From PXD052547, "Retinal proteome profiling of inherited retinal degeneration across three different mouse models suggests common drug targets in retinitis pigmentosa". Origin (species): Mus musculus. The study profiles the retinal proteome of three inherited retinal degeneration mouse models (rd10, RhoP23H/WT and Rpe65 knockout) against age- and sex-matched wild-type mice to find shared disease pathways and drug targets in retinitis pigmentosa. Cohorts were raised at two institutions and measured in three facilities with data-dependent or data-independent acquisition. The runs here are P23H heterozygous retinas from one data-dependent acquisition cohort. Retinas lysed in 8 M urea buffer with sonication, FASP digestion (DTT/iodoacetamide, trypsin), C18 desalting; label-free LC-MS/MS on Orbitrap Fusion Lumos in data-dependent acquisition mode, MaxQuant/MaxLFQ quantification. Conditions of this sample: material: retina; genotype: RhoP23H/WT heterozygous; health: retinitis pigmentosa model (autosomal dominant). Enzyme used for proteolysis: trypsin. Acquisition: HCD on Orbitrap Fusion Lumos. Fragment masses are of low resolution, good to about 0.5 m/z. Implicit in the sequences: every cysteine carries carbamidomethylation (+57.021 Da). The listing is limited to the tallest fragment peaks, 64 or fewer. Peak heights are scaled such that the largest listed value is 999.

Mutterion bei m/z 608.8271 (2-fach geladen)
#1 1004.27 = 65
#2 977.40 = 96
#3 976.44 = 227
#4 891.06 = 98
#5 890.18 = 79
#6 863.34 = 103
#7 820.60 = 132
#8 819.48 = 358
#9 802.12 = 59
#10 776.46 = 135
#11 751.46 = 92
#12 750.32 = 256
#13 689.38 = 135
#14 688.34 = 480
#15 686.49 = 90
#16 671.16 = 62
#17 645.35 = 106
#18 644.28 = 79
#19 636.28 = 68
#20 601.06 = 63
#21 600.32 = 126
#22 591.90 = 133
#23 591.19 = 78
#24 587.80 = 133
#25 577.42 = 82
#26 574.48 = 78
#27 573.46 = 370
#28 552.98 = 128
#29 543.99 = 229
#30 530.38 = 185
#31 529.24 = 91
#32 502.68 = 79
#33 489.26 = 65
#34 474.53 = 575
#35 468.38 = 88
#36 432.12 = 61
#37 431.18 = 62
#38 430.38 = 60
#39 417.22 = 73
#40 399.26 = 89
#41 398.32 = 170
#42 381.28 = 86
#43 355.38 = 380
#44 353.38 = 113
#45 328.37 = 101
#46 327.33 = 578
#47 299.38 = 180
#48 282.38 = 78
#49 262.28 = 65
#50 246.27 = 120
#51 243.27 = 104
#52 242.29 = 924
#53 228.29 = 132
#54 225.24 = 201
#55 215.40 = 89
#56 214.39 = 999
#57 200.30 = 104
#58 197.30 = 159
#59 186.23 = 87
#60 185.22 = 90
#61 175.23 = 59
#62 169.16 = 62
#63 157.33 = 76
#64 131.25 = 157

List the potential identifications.
VNLAMDVGK(+43.01)AR (90%)

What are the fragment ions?
y1 = 175.23 | y2 = 246.27 | y3 = 417.22 | y4 = 474.53 | y5 = 573.46 | y6 = 688.34 | y7 = 819.48 | b2 = 214.39 | b3 = 327.33 | b4 = 398.32 | b5 = 529.24 | b6 = 644.28 | y1-18 = 157.33 | y2-18 = 228.29 | b2-17 = 197.30 | b4-17 = 381.28 | a3 = 299.38 | y5 isotope = 574.48 | y6 isotope = 689.38 | y7 isotope = 820.60

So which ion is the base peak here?
The peak at m/z 214.39 is b2: the first 2 residues (VN), charge 1+.

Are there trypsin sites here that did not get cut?
None were missed.

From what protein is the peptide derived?
Pyruvate kinase PKM (Pkm, P52480), residues 490 to 500.